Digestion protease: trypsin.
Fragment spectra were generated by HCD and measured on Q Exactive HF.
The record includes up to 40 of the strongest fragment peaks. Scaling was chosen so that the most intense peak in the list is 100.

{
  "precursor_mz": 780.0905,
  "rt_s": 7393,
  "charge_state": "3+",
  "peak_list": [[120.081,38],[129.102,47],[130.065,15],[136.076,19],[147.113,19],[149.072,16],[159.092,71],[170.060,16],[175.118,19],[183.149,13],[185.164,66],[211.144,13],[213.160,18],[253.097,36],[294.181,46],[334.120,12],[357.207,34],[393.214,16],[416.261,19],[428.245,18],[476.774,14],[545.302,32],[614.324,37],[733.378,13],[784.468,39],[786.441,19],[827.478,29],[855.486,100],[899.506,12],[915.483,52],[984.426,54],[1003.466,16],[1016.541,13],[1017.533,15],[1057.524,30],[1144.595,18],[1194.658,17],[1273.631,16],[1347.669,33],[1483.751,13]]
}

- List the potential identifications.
  RFPQLAAAPLEQTEQLEQLR
Conf.: 0.99

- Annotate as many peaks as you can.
  120.081 -> F immonium | 175.118 -> y1 | 183.149 -> int PL-CO | 211.144 -> int PL | 357.207 -> b6(2+) | 416.261 -> y3 | 428.245 -> b8(2+) | 476.774 -> b9(2+) | 545.302 -> y4 | 733.378 -> y12-H2O(2+) | 786.441 -> y6 | 855.486 -> b8 | 915.483 -> y7 | 1016.541 -> y8 | 1017.533 -> b18-NH3(2+) | 1144.595 -> y9 | 1194.658 -> b11 | 1273.631 -> y10 | 1483.751 -> y12

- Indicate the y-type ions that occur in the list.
  y1, y3, y4, y6, y7, y8, y9, y10 and y12.

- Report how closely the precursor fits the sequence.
  The calculated m/z comes out at 780.0886, for an error of +2.4 ppm.